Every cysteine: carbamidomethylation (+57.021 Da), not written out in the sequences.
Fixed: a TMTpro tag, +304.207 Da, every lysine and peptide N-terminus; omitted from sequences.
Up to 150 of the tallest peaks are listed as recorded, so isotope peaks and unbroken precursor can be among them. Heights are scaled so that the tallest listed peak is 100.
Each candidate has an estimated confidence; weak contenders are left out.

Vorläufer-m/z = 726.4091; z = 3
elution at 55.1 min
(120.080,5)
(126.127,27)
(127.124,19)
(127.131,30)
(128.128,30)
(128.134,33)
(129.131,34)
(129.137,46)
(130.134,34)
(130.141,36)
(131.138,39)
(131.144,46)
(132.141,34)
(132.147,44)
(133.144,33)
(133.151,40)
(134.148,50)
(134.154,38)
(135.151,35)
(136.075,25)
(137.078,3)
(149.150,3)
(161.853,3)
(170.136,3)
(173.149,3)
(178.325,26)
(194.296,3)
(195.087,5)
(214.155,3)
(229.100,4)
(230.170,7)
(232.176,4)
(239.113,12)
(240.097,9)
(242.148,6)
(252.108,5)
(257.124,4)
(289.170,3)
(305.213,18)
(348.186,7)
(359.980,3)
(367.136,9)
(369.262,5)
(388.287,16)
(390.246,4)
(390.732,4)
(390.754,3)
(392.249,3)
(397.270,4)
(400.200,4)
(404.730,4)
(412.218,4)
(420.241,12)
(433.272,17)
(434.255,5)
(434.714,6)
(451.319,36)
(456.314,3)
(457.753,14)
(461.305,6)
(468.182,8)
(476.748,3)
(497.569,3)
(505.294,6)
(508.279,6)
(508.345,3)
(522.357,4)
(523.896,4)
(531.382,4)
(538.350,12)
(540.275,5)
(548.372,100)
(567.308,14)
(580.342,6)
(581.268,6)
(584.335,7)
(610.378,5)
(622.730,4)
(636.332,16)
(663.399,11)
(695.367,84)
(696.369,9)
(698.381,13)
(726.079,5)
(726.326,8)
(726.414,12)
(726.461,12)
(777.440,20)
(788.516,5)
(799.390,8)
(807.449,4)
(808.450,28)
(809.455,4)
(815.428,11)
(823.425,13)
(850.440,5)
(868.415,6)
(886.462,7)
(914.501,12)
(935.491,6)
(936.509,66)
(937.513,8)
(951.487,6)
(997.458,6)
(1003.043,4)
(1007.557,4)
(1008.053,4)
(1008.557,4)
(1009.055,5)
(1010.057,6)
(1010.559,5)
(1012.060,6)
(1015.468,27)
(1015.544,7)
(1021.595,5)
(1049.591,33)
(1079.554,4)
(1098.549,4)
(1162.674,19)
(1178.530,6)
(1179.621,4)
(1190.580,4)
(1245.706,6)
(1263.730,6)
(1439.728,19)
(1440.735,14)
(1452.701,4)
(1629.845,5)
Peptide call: QFDIQLLTHNDPK [99%]
Cleavages seen: 12 of 12; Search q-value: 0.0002; Protein's organism: Homo sapiens; Observed mass: 2176.205 Da; Stretches of unproven order: none
Ion assignments:
y1	451.319
y2	548.372
y3	663.399
y4	777.440
y5	914.501
y5++	457.753
y6	1015.544
y6++	508.279
b1	433.272
b2	580.342
b3	695.367
b4	808.450
b5	936.509
b6	1049.591
b7	1162.674
b8	1263.730
b11	1629.845
b11++	815.428
b8-H2O	1245.706
a6	1021.595
p+++	726.414
int. IQ-CO	214.155
int. TH	239.113
int. IQ	242.148
int. HN	252.108
int. HND	367.136
int. THND	468.182
F immonium	120.080
whole tag	305.213
tag reporter	126.127
tag reporter	127.124
tag reporter	127.131
tag reporter	128.128
tag reporter	128.134
tag reporter	129.131
tag reporter	129.137
tag reporter	130.134
tag reporter	130.141
tag reporter	131.138
tag reporter	131.144
tag reporter	132.141
tag reporter	132.147
tag reporter	133.144
tag reporter	133.151
tag reporter	134.148
tag reporter	134.154
tag reporter	135.151
b3 13C	696.369
b4 13C	809.455
b5 13C	937.513

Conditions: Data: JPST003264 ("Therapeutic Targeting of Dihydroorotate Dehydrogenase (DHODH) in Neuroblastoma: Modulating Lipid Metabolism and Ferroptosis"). The specimen is from Homo sapiens. Sample conditions: strain: SK-N-BE(2)C; material: cells; medium: DMEM with 10% fetal bovine serum; mixed conditions: Regorafenib vs DMSO vehicle, DHODH shRNA knockdown vs LacZ control; fraction: fraction 7. For digestion, trypsin was used. Which instrument and fragmentation? Orbitrap Fusion Lumos and HCD.